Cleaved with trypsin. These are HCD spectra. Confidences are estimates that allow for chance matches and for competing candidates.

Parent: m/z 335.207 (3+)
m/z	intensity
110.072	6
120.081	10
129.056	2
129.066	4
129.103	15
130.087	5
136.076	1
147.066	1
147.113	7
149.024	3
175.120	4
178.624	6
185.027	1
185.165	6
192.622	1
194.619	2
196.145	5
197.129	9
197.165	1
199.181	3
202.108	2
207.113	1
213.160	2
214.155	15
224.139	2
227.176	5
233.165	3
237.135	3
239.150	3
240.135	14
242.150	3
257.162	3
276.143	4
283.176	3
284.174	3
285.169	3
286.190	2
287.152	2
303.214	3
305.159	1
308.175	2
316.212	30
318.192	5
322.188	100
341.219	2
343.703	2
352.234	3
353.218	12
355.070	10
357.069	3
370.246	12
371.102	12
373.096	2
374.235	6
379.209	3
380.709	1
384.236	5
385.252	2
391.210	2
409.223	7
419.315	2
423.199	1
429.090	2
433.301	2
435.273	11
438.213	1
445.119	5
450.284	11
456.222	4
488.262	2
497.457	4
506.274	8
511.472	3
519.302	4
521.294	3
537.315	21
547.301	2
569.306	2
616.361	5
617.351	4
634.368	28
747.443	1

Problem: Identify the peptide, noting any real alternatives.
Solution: KQIPSFRK
Certainty: 99%
Runners-up: none close

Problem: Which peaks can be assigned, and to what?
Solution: y5+ = 634.37; y4+ = 537.32; y1-H2O+ = 129.10; b2-NH3+ = 240.14; b3+ = 370.25; b3-NH3+ = 353.22; y3+ = 450.28; b2-H2O++ = 120.08; y1+ = 147.11; y6++ = 374.24; y5-H2O+ = 616.36; y1-NH3+ = 130.09; y4-H2O+ = 519.30; b2+ = 257.16; b2-H2O+ = 239.15; b3-H2O+ = 352.23; y2+ = 303.21; internal PSFR = 488.26; y2-NH3+ = 286.19; internal SFR = 391.21

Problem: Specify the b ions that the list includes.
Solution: b2 and b3.

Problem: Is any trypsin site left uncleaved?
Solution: 2, located after K1 and R7.

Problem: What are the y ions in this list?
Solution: y1, y2, y3, y4, y5 and y6.